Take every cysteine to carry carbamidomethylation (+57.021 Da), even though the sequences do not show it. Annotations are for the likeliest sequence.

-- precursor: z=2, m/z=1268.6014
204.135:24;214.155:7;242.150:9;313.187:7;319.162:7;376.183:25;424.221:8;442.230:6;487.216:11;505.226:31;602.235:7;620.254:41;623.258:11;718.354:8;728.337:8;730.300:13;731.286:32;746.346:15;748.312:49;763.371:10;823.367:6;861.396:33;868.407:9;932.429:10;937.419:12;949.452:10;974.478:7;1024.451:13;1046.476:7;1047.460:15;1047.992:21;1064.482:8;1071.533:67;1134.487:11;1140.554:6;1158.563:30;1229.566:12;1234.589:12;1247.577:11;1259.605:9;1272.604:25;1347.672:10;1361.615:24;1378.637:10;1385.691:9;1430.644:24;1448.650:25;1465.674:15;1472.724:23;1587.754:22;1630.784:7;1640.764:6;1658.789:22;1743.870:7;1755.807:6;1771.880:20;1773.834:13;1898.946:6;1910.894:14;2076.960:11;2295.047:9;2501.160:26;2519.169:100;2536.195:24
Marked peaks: 204.14 (y2), 319.16 (y3), 376.18 (y4), 505.23 (y5), 620.25 (y6), 748.31 (y7), 861.40 (y8), 974.48 (y9), 1071.53 (y10), 1158.56 (y11), 1272.60 (y12), 1385.69 (y13), 1472.72 (y14), 1587.75 (y15), 1773.83 (y16), 1910.89 (y17), 1047.99 (y19 2+), 2295.05 (y21), 242.15 (b2), 313.19 (b3), 442.23 (b4), 763.37 (b7), 949.45 (b8), 1064.48 (b9), 1378.64 (b12), 1465.67 (b13), 487.22 (y5-H2O), 730.30 (y7-H2O), 731.29 (y7-NH3), 1140.55 (y11-H2O), 1755.81 (y16-H2O), 2076.96 (y19-H2O), 424.22 (b4-H2O), 746.35 (b7-NH3), 932.43 (b8-NH3), 1046.48 (b9-H2O), 1047.46 (b9-NH3), 1134.49 (b10-NH3), 1247.58 (b11-NH3), 1361.62 (b12-NH3), 1448.65 (b13-NH3), 1658.79 (b15-NH3), 1771.88 (b16-NH3), 1898.95 (b17-H2O), 214.16 (a2), 1259.61 (precursor-H2O 2+), 2536.20 (precursor), 623.26 (PSHWD internal)
Call: QLAEPSHWDSLNSPLIQDEGDGK [confident, 99%]
Modifications: none | Elemental formula: C109H166N30O40 | Theoretical neutral mass: 2535.1878 Da | Precursor mass error: +0.2 ppm | Cleavages seen: 19 of 22 | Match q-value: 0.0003 | Neutral mass: 2535.188 Da

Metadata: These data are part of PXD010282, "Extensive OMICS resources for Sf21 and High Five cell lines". The study covers Spodoptera frugiperda and Trichoplusia ni. Conditions of this sample: strain: High Five; material: cells; extract: tryptic peptides, high pH reversed-phase prefractionated; method: MaxQuant Andromeda peak list, HCD FTMS. The proteins were cleaved with trypsin. The peak lists were processed by MaxQuant, which moves fragments of known charge to their 1+ m/z.